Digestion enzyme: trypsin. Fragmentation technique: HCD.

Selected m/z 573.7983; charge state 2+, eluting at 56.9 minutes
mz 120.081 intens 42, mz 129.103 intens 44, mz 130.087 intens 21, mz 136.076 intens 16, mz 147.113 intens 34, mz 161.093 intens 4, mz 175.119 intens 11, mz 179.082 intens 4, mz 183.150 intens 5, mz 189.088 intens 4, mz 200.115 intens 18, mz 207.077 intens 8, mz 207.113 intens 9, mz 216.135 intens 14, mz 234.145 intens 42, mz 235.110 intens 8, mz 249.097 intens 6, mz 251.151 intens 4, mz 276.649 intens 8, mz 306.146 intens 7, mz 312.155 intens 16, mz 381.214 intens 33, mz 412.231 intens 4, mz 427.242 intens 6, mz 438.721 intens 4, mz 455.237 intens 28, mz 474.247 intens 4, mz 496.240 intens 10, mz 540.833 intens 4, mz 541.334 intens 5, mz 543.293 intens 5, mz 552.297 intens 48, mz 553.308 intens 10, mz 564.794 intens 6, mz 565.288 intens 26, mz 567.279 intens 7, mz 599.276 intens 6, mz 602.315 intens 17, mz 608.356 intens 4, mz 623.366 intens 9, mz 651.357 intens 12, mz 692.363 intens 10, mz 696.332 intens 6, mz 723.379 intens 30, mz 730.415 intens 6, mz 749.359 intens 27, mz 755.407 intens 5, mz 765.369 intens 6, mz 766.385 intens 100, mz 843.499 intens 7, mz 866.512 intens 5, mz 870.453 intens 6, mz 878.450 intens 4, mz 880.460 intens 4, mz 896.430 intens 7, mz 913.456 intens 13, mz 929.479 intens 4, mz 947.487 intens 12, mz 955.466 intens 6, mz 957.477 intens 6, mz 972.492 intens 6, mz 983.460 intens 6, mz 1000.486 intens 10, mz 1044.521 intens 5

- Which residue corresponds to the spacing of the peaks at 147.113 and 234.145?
  Observed difference: 87.032. Matching residue: serine (S). Residue mass: 87.032.

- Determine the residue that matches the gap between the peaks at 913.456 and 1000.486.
  A residue mass of 87.032, that of serine (S), matches the observed gap of 87.030.

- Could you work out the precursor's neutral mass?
  From (m/z − 1.00728) × 2 we get 1145.582 Da.

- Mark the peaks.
  y1 +K = 147.11, y2 +S = 234.15, y3 +F = 381.21, y4 +D = 496.24, y6 +PV = 692.36, y9 +PSA = 947.49, y9²⁺ = 474.25, b1 +[Carbamyl]-R = 200.12, b4 +PSA = 455.24, b5²⁺ +P = 276.65, b6 +V = 651.36, b7 +D = 766.39, b8 +F = 913.46, b9 +S = 1000.49, y1-H2O = 129.10, y1-NH3 = 130.09, y2-H2O = 216.14, y9-H2O = 929.48, b7-NH3 = 749.36, b8-NH3 = 896.43, b9-NH3 = 983.46, a4 = 427.24, a6 = 623.37, a9 = 972.49, parent-H2O²⁺ = 564.79, parent-NH3²⁺ = 565.29, internal-FS-CO = 207.11, internal-FS = 235.11, internal-PVD = 312.16, internal-PSAPVD = 567.28, Imm-F = 120.08

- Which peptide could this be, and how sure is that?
  [Carbamyl]-RPSAPVDFSK
How sure: 99%

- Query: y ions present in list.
  y1, y2, y3, y4, y6 and y9.